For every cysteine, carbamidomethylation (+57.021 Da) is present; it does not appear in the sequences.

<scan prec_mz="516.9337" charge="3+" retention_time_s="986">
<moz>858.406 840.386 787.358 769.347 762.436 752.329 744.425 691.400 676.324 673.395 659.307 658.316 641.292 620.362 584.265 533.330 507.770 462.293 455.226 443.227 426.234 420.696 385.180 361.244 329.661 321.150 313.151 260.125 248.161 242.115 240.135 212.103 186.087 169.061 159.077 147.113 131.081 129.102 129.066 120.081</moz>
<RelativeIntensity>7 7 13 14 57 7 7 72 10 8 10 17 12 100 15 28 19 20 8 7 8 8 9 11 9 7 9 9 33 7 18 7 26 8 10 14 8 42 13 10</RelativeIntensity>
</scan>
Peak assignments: 147.11 (y1 +K), 248.16 (y2 +T), 361.24 (y3 +I), 462.29 (y4 +T), 533.33 (y5 +A), 620.36 (y6 +S), 691.40 (y7 +A), 762.44 (y8 +A), 659.31 (b6), 787.36 (b7 +Q), 129.10 (y1-H2O), 673.40 (y7-H2O), 744.43 (y8-H2O), 240.14 (b2-H2O), 455.23 (b4-H2O), 584.27 (b5-H2O), 641.29 (b6-H2O), 321.15 (b6-H2O 2+), 769.35 (b7-H2O), 385.18 (b7-H2O 2+), 840.39 (b8-H2O), 420.70 (b8-H2O 2+), 131.08 (int(AS-CO)), 159.08 (int(AS)), 186.09 (int(GQ)), 242.12 (int(SAT-H2O)), 260.13 (int(SAT))
Match: EKQSEGQAASATITK (firm)
Mods: none; Error: +0.1 ppm; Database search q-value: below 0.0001; Taxon: Dicentrarchus labrax; Residues whose order the peaks leave open: E1-G6

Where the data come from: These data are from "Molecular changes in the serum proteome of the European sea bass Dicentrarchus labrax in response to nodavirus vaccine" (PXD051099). Sample: Dicentrarchus labrax. Sample details: material: blood serum. The enzyme used for digestion was trypsin. Which instrument? Orbitrap Exploris 480.